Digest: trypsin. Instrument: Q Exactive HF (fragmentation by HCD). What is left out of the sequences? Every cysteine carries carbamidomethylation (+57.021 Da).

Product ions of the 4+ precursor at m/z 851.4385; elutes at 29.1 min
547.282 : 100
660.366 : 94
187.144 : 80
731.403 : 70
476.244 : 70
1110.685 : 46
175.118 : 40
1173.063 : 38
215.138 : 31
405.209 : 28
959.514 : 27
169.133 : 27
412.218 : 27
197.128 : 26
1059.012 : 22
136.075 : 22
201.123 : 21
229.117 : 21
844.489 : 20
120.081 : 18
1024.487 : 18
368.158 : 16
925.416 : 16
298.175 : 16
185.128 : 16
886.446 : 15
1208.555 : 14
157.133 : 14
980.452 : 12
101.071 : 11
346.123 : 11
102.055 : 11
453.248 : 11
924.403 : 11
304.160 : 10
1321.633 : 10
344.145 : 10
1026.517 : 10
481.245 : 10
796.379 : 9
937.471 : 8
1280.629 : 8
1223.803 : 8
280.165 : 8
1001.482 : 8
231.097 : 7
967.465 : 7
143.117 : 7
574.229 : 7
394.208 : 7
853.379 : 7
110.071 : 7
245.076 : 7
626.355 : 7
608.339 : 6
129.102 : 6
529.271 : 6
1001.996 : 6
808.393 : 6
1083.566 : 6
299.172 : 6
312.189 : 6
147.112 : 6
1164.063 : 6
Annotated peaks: y1 +R (175.118), y2 +E (304.160), y3 +T (405.209), y4 +A (476.244), y5 +A (547.282), y6 +L (660.366), y7 +A (731.403), y8 +L (844.489), y9 +D (959.514), y20++ (1026.517), b2 +TL (215.138), b3 +P (312.189), b6 +VTN (626.355), y5-H2O (529.271), b2-H2O (197.128), b6-H2O (608.339), a2 (187.144), internal LA-CO (157.133), internal LA (185.128), internal VT (201.123), internal EV (229.117), internal TE (231.097), internal DE (245.076), internal PVT-H2O (280.165), internal PVT (298.175), internal IGQ (299.172), internal DEV (344.145), internal TDE (346.123), internal PVTN (412.218), Q immonium (101.071), E immonium (102.055), H immonium (110.071)
Call: TLPVTNPATDEVIGQVAHAATEDLDLALAATER
Reliability: more likely than not, 75%
Other contenders: TLPVSNPATDEIIGQVAHAATEDLDLALAATER - less likely, 15%
More than one peptide fits the precursor and some of the fragments.